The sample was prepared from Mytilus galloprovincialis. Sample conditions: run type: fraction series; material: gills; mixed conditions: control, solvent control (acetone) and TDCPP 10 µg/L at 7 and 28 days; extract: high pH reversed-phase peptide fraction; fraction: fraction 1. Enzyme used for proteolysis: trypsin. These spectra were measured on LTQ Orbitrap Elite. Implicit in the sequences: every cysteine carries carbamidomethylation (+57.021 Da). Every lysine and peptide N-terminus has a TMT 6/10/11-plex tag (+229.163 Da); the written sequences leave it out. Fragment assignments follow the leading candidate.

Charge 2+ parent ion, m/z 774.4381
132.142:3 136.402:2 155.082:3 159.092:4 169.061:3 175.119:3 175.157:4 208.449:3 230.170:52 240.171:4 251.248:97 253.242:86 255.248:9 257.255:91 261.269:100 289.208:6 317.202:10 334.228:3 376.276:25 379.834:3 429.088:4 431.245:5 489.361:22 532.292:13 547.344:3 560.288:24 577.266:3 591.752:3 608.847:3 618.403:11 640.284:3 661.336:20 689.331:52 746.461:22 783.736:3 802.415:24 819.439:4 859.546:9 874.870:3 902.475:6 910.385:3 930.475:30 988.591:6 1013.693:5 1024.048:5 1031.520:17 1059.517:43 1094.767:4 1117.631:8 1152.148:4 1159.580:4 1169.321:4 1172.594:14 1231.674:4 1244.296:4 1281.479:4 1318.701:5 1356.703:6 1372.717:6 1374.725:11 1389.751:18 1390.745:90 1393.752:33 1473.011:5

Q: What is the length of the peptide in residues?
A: A total of 9 residues.

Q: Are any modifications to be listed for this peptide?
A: No.

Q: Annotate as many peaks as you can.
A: 230.170 (tag ion) | 289.208 (a1) | 317.202 (b1) | 376.276 (y1) | 431.245 (b2) | 489.361 (y2) | 532.292 (a3) | 560.288 (b3) | 618.403 (y3) | 661.336 (a4) | 689.331 (b4) | 746.461 (y4) | 802.415 (b5) | 859.546 (y5) | 902.475 (a6) | 930.475 (b6) | 988.591 (y6) | 1031.520 (a7) | 1059.517 (b7) | 1117.631 (y7) | 1172.594 (b8) | 1231.674 (y8)

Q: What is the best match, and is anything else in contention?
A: SNEEIQEIK (high)

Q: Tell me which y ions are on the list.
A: y1, y2, y3, y4, y5, y6, y7 and y8.

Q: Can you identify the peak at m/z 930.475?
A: m/z 930.475: b6, the first 6 residues (SNEEIQ), charge 1+.

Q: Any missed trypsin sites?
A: Missed cleavages: none.

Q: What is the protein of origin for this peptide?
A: Annexin (MGAL_10B044679, A0A8B6DAC4), residues 104 to 112.